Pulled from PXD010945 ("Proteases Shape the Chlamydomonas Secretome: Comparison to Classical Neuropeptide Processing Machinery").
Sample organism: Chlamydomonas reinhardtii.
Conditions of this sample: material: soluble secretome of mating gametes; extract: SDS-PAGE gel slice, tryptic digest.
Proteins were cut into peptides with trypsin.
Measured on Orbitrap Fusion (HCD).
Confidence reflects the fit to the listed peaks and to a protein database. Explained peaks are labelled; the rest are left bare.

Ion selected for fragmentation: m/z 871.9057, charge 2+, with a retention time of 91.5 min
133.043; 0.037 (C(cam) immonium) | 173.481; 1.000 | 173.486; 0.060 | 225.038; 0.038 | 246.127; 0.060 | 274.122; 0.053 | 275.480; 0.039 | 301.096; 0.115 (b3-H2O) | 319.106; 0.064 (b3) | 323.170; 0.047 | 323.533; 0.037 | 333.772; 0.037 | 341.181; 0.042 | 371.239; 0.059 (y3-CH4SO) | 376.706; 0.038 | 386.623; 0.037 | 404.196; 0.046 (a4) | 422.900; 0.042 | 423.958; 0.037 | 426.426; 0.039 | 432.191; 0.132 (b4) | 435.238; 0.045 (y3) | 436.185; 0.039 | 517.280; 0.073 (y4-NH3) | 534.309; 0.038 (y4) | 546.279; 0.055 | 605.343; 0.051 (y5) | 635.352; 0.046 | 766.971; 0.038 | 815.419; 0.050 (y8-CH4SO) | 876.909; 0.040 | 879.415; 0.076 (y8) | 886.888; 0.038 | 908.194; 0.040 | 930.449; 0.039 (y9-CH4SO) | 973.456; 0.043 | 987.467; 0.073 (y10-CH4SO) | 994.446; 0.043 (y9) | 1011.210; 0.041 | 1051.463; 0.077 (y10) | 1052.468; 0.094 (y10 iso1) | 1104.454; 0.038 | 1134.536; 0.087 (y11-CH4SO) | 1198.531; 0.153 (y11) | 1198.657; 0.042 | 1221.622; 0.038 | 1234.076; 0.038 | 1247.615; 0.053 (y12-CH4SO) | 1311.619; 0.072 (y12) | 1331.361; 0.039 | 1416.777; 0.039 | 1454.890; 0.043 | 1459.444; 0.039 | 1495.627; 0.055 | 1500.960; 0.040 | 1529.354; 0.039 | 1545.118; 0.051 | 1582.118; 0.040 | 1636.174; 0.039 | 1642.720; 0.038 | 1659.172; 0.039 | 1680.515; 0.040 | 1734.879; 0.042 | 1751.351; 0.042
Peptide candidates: {"GTC[+57.0215]ILFGDGC[+57.0215]GAVLM[+15.9949]R": 0.99}
Modified residues: carbamidomethylation on C3, carbamidomethylation on C10 and oxidation on M15 | Precursor error: +1.1 ppm | Explained intensity: 35% | Backbone bonds with an ion: 9 of 15 | Neutral mass: 1741.797 Da | Residues the ladder does not order: G1-C3, G9-G11, L14-R16